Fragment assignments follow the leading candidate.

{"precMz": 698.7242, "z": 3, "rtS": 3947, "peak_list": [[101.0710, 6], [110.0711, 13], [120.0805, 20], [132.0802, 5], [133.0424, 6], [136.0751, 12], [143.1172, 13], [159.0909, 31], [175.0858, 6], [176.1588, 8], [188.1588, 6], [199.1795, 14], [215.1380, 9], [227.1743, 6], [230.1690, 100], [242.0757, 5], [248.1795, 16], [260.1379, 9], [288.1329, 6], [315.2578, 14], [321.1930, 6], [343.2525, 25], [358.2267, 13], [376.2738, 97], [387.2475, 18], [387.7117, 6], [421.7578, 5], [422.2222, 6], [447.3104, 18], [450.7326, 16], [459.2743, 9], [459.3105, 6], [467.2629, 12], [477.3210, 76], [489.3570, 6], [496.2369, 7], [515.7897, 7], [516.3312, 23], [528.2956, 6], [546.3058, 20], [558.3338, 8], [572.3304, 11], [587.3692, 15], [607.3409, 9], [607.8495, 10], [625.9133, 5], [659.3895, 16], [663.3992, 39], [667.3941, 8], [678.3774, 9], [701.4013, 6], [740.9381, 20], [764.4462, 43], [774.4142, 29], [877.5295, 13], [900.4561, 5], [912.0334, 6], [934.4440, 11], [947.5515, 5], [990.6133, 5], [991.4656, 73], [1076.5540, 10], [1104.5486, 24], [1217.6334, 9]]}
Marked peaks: 101.0710 [imm Q], 133.0424 [imm C(cam)], 159.0909 [imm W], 199.1795 [IL-CO internal], 215.1380 [IT internal], 227.1743 [IL internal], 230.1690 [cleaved tag], 260.1379 [TW-CO internal], 288.1329 [TW internal], 358.2267 [b1+], 376.2738 [y1+], 459.2743 [b2+], 459.3105 [y2-H2O+], 477.3210 [y2+], 528.2956 [b3-H2O+], 546.3058 [b3+], 659.3895 [b4+], 663.3992 [y3+], 764.4462 [y4+], 774.4142 [b5+], 877.5295 [y5+], 934.4440 [b6+], 990.6133 [y6+], 991.4656 [b7+], 1076.5540 [a8+], 1104.5486 [b8+], 1217.6334 [b9+]
Top candidate: (tmt)-QTSLDC(cam)GILITWTK(tmt)
Probability: 0.99
Also possible: -
Theoretical neutral mass: 2093.1597 Da; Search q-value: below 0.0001; Precursor neutral mass: 2093.151 Da

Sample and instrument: Sample species: Mus musculus. Conditions of this sample: material: CD4+ T cell blasts; extract: streptavidin affinity purification; mixed: p110δ-AviTag vs control pull-down, unstimulated vs TCR-stimulated. The enzyme used for digestion was trypsin. Spectra from Q Exactive Plus, fragmentation method HCD.